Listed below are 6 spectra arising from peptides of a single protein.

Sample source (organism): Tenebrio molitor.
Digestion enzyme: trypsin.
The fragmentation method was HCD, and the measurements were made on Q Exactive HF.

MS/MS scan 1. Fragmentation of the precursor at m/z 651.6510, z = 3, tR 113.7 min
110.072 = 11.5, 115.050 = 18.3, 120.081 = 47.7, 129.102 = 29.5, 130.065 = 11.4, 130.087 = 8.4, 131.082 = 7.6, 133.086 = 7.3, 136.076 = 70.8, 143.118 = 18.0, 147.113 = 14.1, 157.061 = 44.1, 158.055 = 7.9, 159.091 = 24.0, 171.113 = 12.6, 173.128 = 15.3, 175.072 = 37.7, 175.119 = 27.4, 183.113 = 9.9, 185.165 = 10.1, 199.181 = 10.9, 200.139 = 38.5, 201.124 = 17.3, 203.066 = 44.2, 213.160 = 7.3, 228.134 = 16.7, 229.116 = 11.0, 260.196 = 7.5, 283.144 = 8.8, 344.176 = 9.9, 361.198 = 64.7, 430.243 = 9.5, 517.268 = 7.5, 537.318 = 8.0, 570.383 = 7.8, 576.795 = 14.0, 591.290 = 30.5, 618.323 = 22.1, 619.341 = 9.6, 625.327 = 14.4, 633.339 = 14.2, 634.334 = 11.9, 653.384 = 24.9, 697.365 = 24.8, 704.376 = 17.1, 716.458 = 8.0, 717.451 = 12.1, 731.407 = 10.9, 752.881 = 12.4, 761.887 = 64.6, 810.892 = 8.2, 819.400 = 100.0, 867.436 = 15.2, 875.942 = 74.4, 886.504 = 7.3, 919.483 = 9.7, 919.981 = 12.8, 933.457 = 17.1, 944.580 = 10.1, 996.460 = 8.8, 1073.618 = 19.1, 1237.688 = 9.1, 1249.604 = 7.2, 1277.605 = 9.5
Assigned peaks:
| m/z | ion |
|---|---|
| 175.119 | y1 |
| 361.198 | y2 |
| 591.290 | y4 |
| 704.376 | y5 |
| 867.436 | y6 |
| 576.795 | y8(2+) |
| 633.339 | y9(2+) |
| 697.365 | y10(2+) |
| 761.887 | y11(2+) |
| 819.400 | y12(2+) |
| 875.942 | y13(2+) |
| 933.457 | y14(2+) |
| 203.066 | b2 |
| 344.176 | y2-NH3 |
| 752.881 | y11-H2O(2+) |
| 810.892 | y12-NH3(2+) |
| 175.072 | a2 |
| 201.124 | int(DL-CO) |
| 229.116 | int(DL) |
| 136.076 | imm. Y |
| 159.091 | imm. W |
Suggested sequence: SDLDEQLREYITEWR
Confidence in the match: 99%

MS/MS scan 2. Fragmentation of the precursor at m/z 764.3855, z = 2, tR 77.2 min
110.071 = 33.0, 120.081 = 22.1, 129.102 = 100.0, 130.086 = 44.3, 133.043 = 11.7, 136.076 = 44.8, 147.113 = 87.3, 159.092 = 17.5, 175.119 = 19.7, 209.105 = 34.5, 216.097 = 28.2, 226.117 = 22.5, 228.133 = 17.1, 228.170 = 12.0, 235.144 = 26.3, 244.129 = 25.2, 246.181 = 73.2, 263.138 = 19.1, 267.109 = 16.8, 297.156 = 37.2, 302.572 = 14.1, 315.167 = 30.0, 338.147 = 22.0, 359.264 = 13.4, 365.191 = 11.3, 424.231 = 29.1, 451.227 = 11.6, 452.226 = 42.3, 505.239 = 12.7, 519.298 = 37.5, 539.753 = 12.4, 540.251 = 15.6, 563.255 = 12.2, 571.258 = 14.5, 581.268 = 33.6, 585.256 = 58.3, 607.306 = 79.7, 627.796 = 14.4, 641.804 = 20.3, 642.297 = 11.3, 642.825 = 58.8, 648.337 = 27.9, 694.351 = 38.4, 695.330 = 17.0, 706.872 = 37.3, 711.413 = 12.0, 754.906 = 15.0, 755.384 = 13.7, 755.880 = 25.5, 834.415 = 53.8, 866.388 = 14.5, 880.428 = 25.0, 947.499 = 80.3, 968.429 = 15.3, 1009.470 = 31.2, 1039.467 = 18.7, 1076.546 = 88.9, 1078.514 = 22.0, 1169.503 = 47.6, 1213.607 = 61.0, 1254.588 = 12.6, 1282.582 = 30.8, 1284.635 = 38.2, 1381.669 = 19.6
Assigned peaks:
| m/z | ion |
|---|---|
| 147.113 | y1 |
| 246.181 | y2 |
| 359.264 | y3 |
| 519.298 | y4 |
| 648.337 | y5 |
| 834.415 | y6 |
| 947.499 | y7 |
| 1076.546 | y8 |
| 1213.607 | y9 |
| 607.306 | y9(2+) |
| 1284.635 | y10 |
| 642.825 | y10(2+) |
| 706.872 | y11(2+) |
| 244.129 | b2 |
| 315.167 | b3 |
| 452.226 | b4 |
| 581.268 | b5 |
| 694.351 | b6 |
| 880.428 | b7 |
| 1009.470 | b8 |
| 505.239 | b8(2+) |
| 1169.503 | b9 |
| 585.256 | b9(2+) |
| 1282.582 | b10 |
| 641.804 | b10(2+) |
| 1381.669 | b11 |
| 129.102 | y1-H2O |
| 130.086 | y1-NH3 |
| 228.170 | y2-H2O |
| 226.117 | b2-H2O |
| 297.156 | b3-H2O |
| 563.255 | b5-H2O |
| 424.231 | a4 |
| 1254.588 | a10 |
| 755.384 | precursor-H2O(2+) |
| 755.880 | precursor-NH3(2+) |
| 209.105 | int(AH) |
| 267.109 | int(HE) |
| 338.147 | int(AHE) |
| 451.227 | int(AHEL) |
| 110.071 | imm. H |
| 133.043 | imm. C(cam) |
| 159.092 | imm. W |
Suggested sequence: DKAHELWEC[Carbamidomethyl]IVK
Confidence in the match: 99%

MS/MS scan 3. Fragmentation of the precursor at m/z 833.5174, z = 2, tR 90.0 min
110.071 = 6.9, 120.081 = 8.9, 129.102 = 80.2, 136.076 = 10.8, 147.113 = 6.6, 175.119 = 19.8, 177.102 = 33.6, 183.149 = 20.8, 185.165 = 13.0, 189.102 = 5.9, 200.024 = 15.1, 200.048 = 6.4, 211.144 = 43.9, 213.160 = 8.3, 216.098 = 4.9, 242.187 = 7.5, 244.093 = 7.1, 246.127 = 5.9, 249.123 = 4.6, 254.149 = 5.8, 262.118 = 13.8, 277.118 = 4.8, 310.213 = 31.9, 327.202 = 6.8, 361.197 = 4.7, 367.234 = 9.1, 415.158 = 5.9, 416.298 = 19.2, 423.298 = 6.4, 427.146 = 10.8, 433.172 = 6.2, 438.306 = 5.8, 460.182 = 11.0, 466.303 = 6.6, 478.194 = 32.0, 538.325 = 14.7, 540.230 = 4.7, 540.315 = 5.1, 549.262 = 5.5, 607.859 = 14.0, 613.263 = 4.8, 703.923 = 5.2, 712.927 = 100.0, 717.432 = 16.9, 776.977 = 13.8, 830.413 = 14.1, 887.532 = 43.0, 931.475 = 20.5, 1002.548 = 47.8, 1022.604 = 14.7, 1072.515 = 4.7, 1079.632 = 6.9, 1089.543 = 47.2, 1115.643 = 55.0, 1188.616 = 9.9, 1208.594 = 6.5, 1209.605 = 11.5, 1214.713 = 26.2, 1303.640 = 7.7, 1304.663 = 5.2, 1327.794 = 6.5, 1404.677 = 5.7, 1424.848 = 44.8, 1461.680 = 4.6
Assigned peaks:
| m/z | ion |
|---|---|
| 175.119 | y1 |
| 416.298 | y3 |
| 717.432 | y6 |
| 887.532 | y8 |
| 1115.643 | y10 |
| 1214.713 | y11 |
| 607.859 | y11(2+) |
| 1327.794 | y12 |
| 1424.848 | y13 |
| 712.927 | y13(2+) |
| 776.977 | y14(2+) |
| 242.187 | b2 |
| 703.923 | y13-H2O(2+) |
| 466.303 | b9-H2O(2+) |
| 183.149 | int(PL-CO) |
| 185.165 | int(LV-CO) |
| 211.144 | int(PL) |
| 213.160 | int(LV) |
| 310.213 | int(PLV) |
| 423.298 | int(PLVL) |
| 438.306 | int(KPLV) |
| 538.325 | int(PLVLD) |
Suggested sequence: IKPLVLDGLSVDKLR
Confidence in the match: 99%

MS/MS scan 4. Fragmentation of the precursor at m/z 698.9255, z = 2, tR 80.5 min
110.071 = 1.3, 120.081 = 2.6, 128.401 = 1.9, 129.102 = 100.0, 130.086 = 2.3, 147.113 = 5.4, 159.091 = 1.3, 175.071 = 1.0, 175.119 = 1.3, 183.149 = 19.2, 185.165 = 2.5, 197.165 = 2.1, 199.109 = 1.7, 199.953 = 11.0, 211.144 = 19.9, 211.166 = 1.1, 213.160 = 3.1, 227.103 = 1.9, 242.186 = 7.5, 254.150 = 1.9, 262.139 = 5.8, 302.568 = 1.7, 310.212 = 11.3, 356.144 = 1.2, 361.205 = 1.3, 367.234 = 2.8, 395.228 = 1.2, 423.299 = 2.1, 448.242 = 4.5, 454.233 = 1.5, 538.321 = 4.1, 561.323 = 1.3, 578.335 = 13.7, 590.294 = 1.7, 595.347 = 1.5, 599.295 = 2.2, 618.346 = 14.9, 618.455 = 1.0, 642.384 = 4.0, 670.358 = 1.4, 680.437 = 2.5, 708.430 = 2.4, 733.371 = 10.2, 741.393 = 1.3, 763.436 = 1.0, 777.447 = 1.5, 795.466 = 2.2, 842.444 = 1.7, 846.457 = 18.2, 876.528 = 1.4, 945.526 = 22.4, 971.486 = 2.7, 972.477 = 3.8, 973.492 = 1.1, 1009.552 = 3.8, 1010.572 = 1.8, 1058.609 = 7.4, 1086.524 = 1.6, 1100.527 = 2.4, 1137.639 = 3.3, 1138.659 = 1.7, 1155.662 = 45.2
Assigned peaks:
| m/z | ion |
|---|---|
| 147.113 | y1 |
| 262.139 | y2 |
| 361.205 | y3 |
| 448.242 | y4 |
| 561.323 | y5 |
| 618.346 | y6 |
| 733.371 | y7 |
| 846.457 | y8 |
| 945.526 | y9 |
| 1058.609 | y10 |
| 1155.662 | y11 |
| 578.335 | y11(2+) |
| 642.384 | y12(2+) |
| 242.186 | b2 |
| 129.102 | y1-H2O |
| 130.086 | y1-NH3 |
| 183.149 | int(PL-CO) |
| 185.165 | int(LV-CO) |
| 211.144 | int(PL) |
| 213.160 | int(LV) |
| 310.212 | int(PLV) |
| 423.299 | int(PLVL) |
| 538.321 | int(PLVLD) |
| 595.347 | int(PLVLDG) |
Suggested sequence: IKPLVLDGLSVDK
Confidence in the match: 99%

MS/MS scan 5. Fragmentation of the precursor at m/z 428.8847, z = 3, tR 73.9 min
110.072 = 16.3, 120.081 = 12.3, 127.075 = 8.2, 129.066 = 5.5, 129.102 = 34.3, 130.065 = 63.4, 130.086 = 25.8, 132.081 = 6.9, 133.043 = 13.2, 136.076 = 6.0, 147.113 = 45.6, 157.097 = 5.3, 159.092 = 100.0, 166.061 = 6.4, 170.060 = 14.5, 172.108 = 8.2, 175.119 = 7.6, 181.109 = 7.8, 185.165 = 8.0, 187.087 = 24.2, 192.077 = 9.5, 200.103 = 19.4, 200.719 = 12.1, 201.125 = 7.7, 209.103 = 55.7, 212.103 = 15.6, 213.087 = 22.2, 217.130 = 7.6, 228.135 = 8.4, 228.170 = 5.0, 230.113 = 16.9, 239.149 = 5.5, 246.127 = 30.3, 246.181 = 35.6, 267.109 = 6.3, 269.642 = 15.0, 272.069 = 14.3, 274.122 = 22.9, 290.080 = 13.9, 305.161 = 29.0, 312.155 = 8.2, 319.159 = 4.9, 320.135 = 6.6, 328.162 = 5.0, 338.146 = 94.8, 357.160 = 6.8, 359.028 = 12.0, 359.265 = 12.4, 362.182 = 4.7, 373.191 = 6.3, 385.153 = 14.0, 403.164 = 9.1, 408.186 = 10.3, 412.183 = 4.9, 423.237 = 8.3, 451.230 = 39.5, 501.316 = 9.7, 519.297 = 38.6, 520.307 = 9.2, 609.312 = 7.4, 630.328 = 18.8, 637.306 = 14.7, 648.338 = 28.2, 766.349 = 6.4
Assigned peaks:
| m/z | ion |
|---|---|
| 147.113 | y1 |
| 246.181 | y2 |
| 359.265 | y3 |
| 519.297 | y4 |
| 648.338 | y5 |
| 209.103 | b2 |
| 338.146 | b3 |
| 451.230 | b4 |
| 637.306 | b5 |
| 319.159 | b5(2+) |
| 766.349 | b6 |
| 129.102 | y1-H2O |
| 130.086 | y1-NH3 |
| 228.170 | y2-H2O |
| 630.328 | y5-H2O |
| 320.135 | b3-H2O |
| 181.109 | a2 |
| 423.237 | a4 |
| 609.312 | a5 |
| 246.127 | int(C[Carbamidomethyl]I-CO) |
| 267.109 | int(HE) |
| 272.069 | int(EC[Carbamidomethyl]-H2O) |
| 274.122 | int(C[Carbamidomethyl]I) |
| 290.080 | int(EC[Carbamidomethyl]) |
| 373.191 | int(C[Carbamidomethyl]IV) |
| 385.153 | int(EC[Carbamidomethyl]I-H2O) |
| 403.164 | int(EC[Carbamidomethyl]I) |
| 110.072 | imm. H |
| 133.043 | imm. C(cam) |
| 159.092 | imm. W |
Suggested sequence: AHELWEC[Carbamidomethyl]IVK
Confidence in the match: 99%

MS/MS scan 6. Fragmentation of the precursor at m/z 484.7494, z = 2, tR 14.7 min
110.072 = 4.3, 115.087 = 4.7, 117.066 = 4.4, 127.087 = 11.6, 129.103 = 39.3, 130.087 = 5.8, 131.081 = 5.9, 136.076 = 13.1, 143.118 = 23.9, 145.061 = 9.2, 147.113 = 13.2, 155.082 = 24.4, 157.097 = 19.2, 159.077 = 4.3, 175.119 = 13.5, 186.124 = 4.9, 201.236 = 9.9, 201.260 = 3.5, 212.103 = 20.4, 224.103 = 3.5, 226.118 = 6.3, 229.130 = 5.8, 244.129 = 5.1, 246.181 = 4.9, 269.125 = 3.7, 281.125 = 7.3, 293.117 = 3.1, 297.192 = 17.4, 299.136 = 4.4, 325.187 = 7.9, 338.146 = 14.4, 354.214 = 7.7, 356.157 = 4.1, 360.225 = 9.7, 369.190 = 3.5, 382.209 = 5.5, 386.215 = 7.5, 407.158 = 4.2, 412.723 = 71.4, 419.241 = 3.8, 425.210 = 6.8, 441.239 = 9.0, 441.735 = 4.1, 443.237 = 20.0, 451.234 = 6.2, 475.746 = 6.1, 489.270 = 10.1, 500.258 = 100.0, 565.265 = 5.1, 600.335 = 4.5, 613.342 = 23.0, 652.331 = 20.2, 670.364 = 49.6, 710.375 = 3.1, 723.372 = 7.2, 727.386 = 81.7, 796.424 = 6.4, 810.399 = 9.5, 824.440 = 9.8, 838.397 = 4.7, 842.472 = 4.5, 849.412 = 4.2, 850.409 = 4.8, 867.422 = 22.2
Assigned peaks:
| m/z | ion |
|---|---|
| 175.119 | y1 |
| 386.215 | y3 |
| 443.237 | y4 |
| 500.258 | y5 |
| 613.342 | y6 |
| 670.364 | y7 |
| 727.386 | y8 |
| 824.440 | y9 |
| 412.723 | y9(2+) |
| 145.061 | b2 |
| 299.136 | b4 |
| 356.157 | b5 |
| 369.190 | y3-NH3 |
| 224.103 | b3-H2O |
| 281.125 | b4-H2O |
| 338.146 | b5-H2O |
| 451.234 | b6-H2O |
| 117.066 | a2 |
| 475.746 | precursor-H2O(2+) |
| 127.087 | int(GP-CO) |
| 155.082 | int(GP) |
| 212.103 | int(PN) |
| 269.125 | int(GPN) |
| 325.187 | int(PGGL) |
| 382.209 | int(PGGLG) |
Suggested sequence: SGPGGLGGPNR
Confidence in the match: 99%

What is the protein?
Histone H2A.V (GEV33_007391, A0A8J6HIE2).

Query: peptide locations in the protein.
SGPGGLGGPNR (234-244), SDLDEQLREYITEWR (1035-1049), IKPLVLDGLSVDK (1172-1184), IKPLVLDGLSVDKLR (1172-1186), DKAHELWECIVK (1187-1198), AHELWECIVK (1189-1198).

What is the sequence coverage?
covered=53; length=1370 residues; coverage=4%